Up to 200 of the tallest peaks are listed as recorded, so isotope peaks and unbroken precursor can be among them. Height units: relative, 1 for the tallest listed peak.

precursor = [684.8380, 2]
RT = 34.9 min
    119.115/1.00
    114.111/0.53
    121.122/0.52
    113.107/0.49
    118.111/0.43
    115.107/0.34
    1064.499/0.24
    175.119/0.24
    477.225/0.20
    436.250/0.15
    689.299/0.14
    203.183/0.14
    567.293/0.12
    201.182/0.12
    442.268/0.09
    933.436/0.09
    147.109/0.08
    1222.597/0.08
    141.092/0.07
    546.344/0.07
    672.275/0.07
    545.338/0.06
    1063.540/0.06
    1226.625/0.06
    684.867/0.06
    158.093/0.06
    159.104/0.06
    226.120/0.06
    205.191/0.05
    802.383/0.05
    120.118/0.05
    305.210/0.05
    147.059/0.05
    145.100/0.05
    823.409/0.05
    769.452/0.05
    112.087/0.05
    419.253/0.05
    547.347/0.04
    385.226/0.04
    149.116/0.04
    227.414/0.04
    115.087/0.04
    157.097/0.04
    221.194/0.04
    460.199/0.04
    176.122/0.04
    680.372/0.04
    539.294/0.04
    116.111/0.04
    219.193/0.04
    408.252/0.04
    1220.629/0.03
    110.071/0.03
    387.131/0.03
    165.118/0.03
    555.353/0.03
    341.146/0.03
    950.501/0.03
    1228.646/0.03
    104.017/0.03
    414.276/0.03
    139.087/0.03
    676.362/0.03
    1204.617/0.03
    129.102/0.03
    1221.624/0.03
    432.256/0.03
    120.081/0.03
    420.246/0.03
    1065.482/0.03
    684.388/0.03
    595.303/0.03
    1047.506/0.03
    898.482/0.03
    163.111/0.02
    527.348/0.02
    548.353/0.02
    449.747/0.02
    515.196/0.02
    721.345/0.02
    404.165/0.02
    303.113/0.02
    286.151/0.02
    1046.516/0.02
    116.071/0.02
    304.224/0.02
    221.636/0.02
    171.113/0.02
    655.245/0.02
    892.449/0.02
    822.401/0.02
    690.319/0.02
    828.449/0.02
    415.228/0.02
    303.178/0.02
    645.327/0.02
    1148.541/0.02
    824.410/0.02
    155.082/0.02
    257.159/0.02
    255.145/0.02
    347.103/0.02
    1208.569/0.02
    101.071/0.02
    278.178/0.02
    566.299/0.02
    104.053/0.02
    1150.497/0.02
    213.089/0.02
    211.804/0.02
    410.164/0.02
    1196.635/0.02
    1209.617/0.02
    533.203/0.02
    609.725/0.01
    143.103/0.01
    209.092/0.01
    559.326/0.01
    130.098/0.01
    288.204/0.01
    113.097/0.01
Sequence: [+304.2054]-MMIPDC[+71.0371]QR [probable]
Mods: an iTRAQ 8-plex tag on the N-terminus and propionamide on C6
Calculated monoisotopic mass: 1367.6667 Da
Precursor error: -3.8 ppm
Explained intensity: 60%
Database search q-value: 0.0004
Precursor neutral mass: 1367.661 Da
Assigned peaks: imm Q (101.071), imm M (104.053), imm R-NH3 (112.087), reporter ion (113.107), reporter ion (114.111), reporter ion (115.107), reporter ion (116.111), reporter ion (118.111), reporter ion (119.115), reporter ion (120.118), reporter ion (121.122), y1-NH3 (158.093), y1 (175.119), y1 isotope (176.122), y2-NH3 (286.151), y2 (303.178), tag ion (305.210), internal PDC[+71.0371] (387.131), a1 (408.252), b1 (436.250), y3-NH3 (460.199), y3 (477.225), a2 (539.294), b2 (567.293), y5-NH3 (672.275), b3 (680.372), y5 (689.299), y6 (802.383), b5 (892.449), y7 (933.436)

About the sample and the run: Sample: Capra hircus. The sample: strain: Anhui white goat; material: ovary; itraq mix: prepubertal and pubertal ovaries. Digestion enzyme: trypsin. Instrument | Q Exactive HF.